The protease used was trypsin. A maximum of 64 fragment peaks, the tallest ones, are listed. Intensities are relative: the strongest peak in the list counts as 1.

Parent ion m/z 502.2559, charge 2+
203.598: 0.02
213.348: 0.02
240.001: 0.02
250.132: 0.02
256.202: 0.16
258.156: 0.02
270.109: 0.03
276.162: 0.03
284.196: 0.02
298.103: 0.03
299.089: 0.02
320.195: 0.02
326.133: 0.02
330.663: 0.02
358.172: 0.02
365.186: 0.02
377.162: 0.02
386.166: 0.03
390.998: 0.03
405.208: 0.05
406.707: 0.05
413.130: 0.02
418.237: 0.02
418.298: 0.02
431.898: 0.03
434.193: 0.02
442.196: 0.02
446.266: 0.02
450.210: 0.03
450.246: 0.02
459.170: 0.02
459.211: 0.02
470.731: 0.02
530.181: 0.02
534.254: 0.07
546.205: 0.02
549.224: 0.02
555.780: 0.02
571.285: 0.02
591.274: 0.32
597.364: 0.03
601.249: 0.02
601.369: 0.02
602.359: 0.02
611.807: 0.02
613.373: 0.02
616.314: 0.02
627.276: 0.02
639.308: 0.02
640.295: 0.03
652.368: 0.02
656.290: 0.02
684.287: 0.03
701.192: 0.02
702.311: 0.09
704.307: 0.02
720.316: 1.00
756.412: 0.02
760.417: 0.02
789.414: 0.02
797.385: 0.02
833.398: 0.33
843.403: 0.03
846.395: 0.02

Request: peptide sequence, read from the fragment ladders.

Precursor (2+) at m/z 502.2559: neutral mass 1002.497 Da.

y series, C-terminal residue first, counted from water plus a proton (19.018):
y? 405.208: +386.190 = residues left unassigned
y? 534.254: +129.046 = E
y? 591.274: +57.020 = G
y? 720.316: +129.042 = E
y? 833.398: +113.082 = L/I
Gap between the last y ion and the whole peptide (MH+): 170.11 = L/I with the terminal +57.02

That gives [Carbamidomethyl]-LLEGE[386.190]; these steps do not settle the rest. Read L as L or I.

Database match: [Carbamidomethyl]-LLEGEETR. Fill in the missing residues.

ETR weighs 386.191, for the gap of 386.190.
Calculated mass 1002.498 Da; observed 1002.497 Da.

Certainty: 85%
What each peak is:
* 720.32 = y6
* 833.40 = y7
* 591.27 = y5
* 256.20 = a2
* 702.31 = y6-H2O
* 534.25 = y4
* 405.21 = y3
* 258.16 = y2-H2O
* 284.20 = b2